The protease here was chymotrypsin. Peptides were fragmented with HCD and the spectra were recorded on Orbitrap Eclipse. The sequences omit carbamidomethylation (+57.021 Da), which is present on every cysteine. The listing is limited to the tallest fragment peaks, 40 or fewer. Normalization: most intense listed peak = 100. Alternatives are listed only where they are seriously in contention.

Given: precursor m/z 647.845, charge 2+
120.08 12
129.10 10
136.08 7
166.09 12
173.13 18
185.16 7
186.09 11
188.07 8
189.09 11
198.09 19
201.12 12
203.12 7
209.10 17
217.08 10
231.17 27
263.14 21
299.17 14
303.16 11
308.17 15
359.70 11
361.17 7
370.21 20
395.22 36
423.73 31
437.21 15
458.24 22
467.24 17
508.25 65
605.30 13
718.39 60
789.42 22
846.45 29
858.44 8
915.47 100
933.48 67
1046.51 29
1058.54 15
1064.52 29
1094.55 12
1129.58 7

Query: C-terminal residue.
L/I, leucine or isoleucine.

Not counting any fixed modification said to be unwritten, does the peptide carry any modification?
No, none.

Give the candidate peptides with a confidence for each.
AHVEAPIAGSMVL
P(correct): 99%
Could also be: nothing close

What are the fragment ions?
209.10 b2 | 231.17 y2 | 303.16 b6++ | 308.17 b3 | 359.70 b7++ | 395.22 b8++ | 423.73 b9++ | 437.21 b4 | 458.24 b10-H2O++ | 467.24 b10++ | 508.25 b5 | 605.30 b6 | 718.39 b7 | 789.42 b8 | 846.45 b9 | 915.47 b10-H2O | 933.48 b10 | 1046.51 b11-H2O | 1064.52 b11

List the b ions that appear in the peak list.
b2, b3, b4, b5, b6, b7, b8, b9, b10 and b11.